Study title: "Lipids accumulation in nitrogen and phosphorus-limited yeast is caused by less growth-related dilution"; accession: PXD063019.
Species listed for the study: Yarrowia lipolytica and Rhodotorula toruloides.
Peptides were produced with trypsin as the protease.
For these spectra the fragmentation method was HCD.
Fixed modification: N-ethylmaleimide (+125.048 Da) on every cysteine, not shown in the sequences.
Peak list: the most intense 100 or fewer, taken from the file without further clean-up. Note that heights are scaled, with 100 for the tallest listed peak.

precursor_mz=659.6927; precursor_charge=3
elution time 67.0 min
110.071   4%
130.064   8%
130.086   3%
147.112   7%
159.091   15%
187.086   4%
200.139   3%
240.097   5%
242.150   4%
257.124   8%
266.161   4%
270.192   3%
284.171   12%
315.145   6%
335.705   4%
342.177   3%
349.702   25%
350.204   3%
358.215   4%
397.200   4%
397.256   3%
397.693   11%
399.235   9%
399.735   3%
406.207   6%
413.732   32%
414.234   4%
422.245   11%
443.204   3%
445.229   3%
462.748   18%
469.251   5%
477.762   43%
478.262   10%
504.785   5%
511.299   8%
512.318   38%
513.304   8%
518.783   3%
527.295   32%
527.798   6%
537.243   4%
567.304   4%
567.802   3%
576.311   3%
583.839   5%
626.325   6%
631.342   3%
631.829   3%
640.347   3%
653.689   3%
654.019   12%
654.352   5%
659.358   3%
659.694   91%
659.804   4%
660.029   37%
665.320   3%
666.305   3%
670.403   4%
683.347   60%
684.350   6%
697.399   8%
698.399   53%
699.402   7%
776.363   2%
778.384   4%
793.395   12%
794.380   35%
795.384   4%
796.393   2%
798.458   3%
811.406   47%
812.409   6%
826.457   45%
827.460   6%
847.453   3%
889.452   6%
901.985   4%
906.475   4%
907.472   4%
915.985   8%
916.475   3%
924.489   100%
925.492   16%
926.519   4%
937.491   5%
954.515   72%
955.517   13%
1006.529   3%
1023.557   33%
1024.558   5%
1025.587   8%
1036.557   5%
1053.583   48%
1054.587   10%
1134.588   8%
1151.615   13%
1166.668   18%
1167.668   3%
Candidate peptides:
1) RLELWQQVLQGDNLHK	99%
Elemental formula: C88H141N27O25 | Theoretical neutral mass: 1976.0592 Da | Mass error: -1.5 ppm | Share of listed intensity explained: 92% | Cleavages seen: 14 of 15
Ion assignments: 924.489 y8, 659.694 parent^3+, 954.515 b7, 683.347 y6, 698.399 b5, 1053.583 b8, 811.406 y7, 826.457 b6, 477.762 b7^2+, 512.318 b4, 660.029 parent^3+ isotope, 794.380 y7-NH3, 1023.557 y9, 527.295 b8^2+, 413.732 b6^2+, 349.702 b5^2+, 462.748 y8^2+, 1166.668 b9, 925.492 y8 isotope, 159.091 immonium W, 1151.615 y10, 955.517 b7 isotope, 284.171 y2, 793.395 y7-H2O, 654.019 parent-NH3^3+, 397.693 y7-NH3^2+, 478.262 b7^2+ isotope, 1054.587 b8 isotope, 399.235 b3, 257.124 internal QQ, 1025.587 a8, 915.985 b15^2+, 1134.588 y10-NH3, 511.299 y4, 699.402 b5 isotope, 147.112 y1, 527.798 b8^2+ isotope, 812.409 y7 isotope, 406.207 y7^2+, 315.145 internal WQ, 827.460 b6 isotope, 626.325 y5, 684.350 y6 isotope, 1036.557 b8-NH3, 583.839 b9^2+, 1024.558 y9 isotope, 469.251 b7-NH3^2+, 937.491 b7-NH3, 654.352 parent-NH3^3+ isotope, 414.234 b6^2+ isotope, 795.384 y7-NH3 isotope, 242.150 internal LQ, 567.304 y10-H2O^2+, 907.472 y8-H2O isotope, 397.200 y7-H2O^2+, 926.519 a7, 110.071 immonium H, 906.475 y8-H2O, 266.161 y2-H2O, 901.985 y15-H2O^2+, 670.403 a5, 1006.529 y9-NH3, 653.689 parent-H2O^3+, 518.783 b8-NH3^2+, 567.802 y10-H2O^2+ isotope, 631.829 y11-NH3^2+, 847.453 b14^2+, 443.204 internal WQQ, 576.311 y10^2+, 1167.668 b9 isotope, 350.204 b5^2+ isotope, 342.177 y6^2+, 798.458 a6, 130.086 y1-NH3, 397.256 y3, 270.192 b2, 640.347 y11^2+, 796.393 y7-NH3 2nd isotope